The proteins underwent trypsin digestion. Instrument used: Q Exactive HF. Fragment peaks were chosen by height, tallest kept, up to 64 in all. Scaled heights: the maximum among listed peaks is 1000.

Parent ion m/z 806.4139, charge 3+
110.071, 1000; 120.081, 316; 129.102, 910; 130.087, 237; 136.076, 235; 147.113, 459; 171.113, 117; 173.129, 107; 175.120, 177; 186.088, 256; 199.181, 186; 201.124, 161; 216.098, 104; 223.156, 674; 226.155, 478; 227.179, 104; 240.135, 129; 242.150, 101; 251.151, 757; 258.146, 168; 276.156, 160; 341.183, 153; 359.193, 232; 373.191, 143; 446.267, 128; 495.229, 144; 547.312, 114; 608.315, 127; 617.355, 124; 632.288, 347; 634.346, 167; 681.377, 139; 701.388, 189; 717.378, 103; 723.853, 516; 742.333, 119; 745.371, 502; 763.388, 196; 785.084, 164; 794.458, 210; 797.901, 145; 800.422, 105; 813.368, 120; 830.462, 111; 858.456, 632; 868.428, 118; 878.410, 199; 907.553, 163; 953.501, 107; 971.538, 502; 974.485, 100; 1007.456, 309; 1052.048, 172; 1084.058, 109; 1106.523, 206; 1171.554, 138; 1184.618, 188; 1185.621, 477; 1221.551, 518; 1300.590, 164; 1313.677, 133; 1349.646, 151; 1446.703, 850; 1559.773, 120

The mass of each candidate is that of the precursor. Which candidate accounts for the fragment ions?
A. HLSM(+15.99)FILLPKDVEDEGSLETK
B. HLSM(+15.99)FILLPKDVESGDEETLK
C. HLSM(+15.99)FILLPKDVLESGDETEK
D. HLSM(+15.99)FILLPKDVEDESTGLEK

D: HLSM(+15.99)FILLPKDVEDESTGLEK. Ion matches (b and y): 18 for A, 16 for B, 16 for C and 21 for D.

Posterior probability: 99%
Peak assignments: 110.071 immonium H, 129.102 y1-H2O+, 1446.703 y13+, 251.151 b2+, 223.156 a2+, 858.456 b7+, 1221.551 y11+, 723.853 y13++, 971.538 b8+, 745.371 b6+, 226.155 int PK, 147.113 y1+, 632.288 b5+, 120.081 immonium F, 1007.456 y9+, 130.087 y1-NH3+, 359.193 int STGL, 794.458 b7-CH4SO+, 1106.523 y10+, 878.410 y8+, 763.388 y7+, 1052.048 y19-CH4SO++, 258.146 y2-H2O+, 634.346 y6+, 785.084 p-CH4SO+++, 201.124 int LS, 276.156 y2+, 341.183 int PKD, 1349.646 y12+, 495.229 y9-H2O++, 373.191 b6++, 681.377 b6-CH4SO+, 446.267 y4+, 1559.773 y14+, 171.113 int GL, 547.312 y5+, 830.462 a7+, 1084.058 y19++, 173.129 int LS-CO, 800.422 p-H2O+++, 717.378 a6+